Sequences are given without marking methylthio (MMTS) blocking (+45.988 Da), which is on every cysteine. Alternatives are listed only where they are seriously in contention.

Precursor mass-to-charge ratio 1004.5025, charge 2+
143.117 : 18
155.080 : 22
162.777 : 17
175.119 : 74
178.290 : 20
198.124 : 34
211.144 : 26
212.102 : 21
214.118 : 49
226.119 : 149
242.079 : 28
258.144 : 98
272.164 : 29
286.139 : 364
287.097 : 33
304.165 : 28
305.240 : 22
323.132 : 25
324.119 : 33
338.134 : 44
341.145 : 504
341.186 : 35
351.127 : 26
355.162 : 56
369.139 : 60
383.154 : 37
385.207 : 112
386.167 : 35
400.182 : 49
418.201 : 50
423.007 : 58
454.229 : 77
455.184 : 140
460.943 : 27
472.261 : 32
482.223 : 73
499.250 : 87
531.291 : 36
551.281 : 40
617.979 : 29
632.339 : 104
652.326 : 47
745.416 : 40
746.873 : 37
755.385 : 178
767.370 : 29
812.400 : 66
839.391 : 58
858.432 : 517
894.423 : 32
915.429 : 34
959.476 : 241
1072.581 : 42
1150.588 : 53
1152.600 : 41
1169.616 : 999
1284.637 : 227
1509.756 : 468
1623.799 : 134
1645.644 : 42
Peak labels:
175.12  y1
304.17  y2
418.20  y3
531.29  y4
632.34  y5
858.43  y7
959.48  y8
1072.58  y9
1169.62  y10
1284.64  y11
1509.76  y13
755.39  y13 2+
1623.80  y14
812.40  y14 2+
286.14  b3
385.21  b4
499.25  b5
839.39  b8
1150.59  b11
1152.60  y10-NH3
746.87  y13-NH3 2+
482.22  b5-NH3
258.14  a3
198.12  int PQ-CO
211.14  int PI
212.10  int NP
214.12  int VN
226.12  int PQ
341.15  int PQD
454.23  int QDPI
551.28  int PQDPI
652.33  int PQDPIT
Shortlist:
- DGIVNPQDPITPETLNER (confidence 99%)
Molecular formula: C85H138N24O32
Bond coverage: 13 of 17
Measured neutral mass: 2006.990 Da
Order taken from the database: D1-I3, P6-Q7, P12-E13

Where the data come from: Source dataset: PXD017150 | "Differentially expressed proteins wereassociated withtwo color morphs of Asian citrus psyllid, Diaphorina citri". Sample source (organism): Diaphorina citri. The study compares protein profiles of blue and non-blue (gray and yellow) color morphs of the Asian citrus psyllid, which differ in flight capacity and in how efficiently they transmit the Huanglongbing-associated bacterium. It also asks how infection with that bacterium changes the abundance of immunity-related proteins in each morph. Protease used: trypsin. The instrument used was Q Exactive.